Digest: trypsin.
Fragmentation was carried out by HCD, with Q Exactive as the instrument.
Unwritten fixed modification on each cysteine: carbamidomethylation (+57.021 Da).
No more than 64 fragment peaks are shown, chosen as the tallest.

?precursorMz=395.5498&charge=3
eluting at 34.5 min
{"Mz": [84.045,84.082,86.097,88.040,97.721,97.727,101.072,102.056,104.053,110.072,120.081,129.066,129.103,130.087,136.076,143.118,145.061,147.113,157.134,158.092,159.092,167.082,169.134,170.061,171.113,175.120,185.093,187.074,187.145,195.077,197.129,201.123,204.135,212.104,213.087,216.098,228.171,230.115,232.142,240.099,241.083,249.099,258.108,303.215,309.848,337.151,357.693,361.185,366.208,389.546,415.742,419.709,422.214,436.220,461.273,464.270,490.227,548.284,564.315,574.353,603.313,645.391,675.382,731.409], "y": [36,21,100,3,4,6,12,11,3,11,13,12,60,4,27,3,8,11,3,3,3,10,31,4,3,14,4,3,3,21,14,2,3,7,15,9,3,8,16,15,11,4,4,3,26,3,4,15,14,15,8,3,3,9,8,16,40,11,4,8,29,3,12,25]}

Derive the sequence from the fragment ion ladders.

With m/z 395.5498 and charge 3+, the precursor has a neutral mass of 1183.628 Da.

y series, read from the C-terminus, beginning at water plus a proton (19.018):
y1 175.120: +156.102 = R
y2 232.142: +57.022 = G
y3 361.185: +129.043 = E
y4 490.227: +129.042 = E
y5 603.313: +113.086 = L/I
y6 731.409: +128.096 = K
The last y ion falls 453.23 short of MH+, which corresponds to a stretch that the mass alone does not identify

Partial sequence: [gap 453.23]KLEEGR. L = Leu or Ile.

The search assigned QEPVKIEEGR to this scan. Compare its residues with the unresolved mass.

- QEPV: calculated 453.222, observed 453.23
Total: 1183.620 Da calculated, 1183.628 Da from the precursor.

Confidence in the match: very strong
Fragment annotation: 175.120: y1; 232.142: y2; 361.185: y3; 490.227: y4; 603.313: y5; 731.409: y6; 366.208: y6²⁺; 415.742: y7²⁺; 464.270: y8²⁺; 309.848: y8³⁺; 258.108: b2; 158.092: y1-NH3; 357.693: y6-NH3²⁺; 240.099: b2-H2O; 241.083: b2-NH3; 337.151: b3-H2O; 436.220: b4-H2O; 564.315: b5-H2O; 101.072: a1; 230.115: a2; 389.546: p-H2O³⁺; 169.134: int. PV-CO; 187.074: int. EG; 197.129: int. PV; 228.171: int. VK; 84.045: immonium E-H2O; 84.082: immonium K-NH3; 86.097: immonium L/I; 102.056: immonium E